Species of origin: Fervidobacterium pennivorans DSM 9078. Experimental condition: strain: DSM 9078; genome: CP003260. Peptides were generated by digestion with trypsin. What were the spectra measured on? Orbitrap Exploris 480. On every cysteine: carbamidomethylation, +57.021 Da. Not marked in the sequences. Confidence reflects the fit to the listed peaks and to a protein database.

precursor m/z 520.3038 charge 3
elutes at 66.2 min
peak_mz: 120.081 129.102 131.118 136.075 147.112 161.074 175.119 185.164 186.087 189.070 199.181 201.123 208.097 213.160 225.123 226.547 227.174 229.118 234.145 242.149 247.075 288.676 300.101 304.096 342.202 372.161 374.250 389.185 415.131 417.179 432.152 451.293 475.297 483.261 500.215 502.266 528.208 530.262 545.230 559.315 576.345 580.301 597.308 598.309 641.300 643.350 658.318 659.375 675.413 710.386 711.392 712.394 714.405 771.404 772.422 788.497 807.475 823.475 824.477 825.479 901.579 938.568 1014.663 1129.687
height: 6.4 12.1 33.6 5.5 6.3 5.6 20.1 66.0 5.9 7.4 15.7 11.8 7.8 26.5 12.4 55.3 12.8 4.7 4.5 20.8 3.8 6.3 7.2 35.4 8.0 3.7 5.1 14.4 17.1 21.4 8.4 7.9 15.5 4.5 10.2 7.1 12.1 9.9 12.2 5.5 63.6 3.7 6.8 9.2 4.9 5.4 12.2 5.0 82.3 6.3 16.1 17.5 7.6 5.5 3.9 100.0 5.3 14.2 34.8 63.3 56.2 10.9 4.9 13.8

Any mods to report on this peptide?
No, none.

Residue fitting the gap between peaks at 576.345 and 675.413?
The separation is 99.068, consistent with valine (V) at residue mass 99.068.

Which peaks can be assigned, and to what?
| m/z | ion |
|---|---|
| 175.119 | y1 +R |
| 374.250 | y3 +AK |
| 475.297 | y4 +T |
| 576.345 | y5 +T |
| 288.676 | y5++ |
| 675.413 | y6 +V |
| 788.497 | y7 +I |
| 901.579 | y8 +I |
| 451.293 | y8++ |
| 1014.663 | y9 +I |
| 1129.687 | y10 +D |
| 659.375 | y12++ +GM |
| 242.149 | b2 +IQ |
| 545.230 | b5 +GMD |
| 658.318 | b6 +I |
| 771.404 | b7 +I |
| 559.315 | y5-NH3 |
| 714.405 | y13-H2O++ |
| 225.123 | b2-NH3 |
| 528.208 | b5-NH3 |
| 641.300 | b6-NH3 |
| 161.074 | int GM-CO |
| 185.164 | int IV-CO |
| 186.087 | int QG |
| 189.070 | int GM |
| 199.181 | int II-CO |
| 201.123 | int VT |
| 213.160 | int IV |
| 227.174 | int II |
| 229.118 | int DI |
| 247.075 | int MD |
| 304.096 | int GMD |
| 342.202 | int DII |
| 417.179 | int GMDI |
| 432.152 | int QGMD |

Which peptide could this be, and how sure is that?
IQGMDIIIVTTAKR (99%)

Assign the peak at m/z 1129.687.
m/z 1129.687, ion y10, the last 10 residues (DIIIVTTAKR), charge 1+.

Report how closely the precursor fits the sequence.
The calculated m/z equals 520.3044; accordingly, the error equals -1.1 ppm.

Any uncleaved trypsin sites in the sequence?
Count: 1. Location: after K13.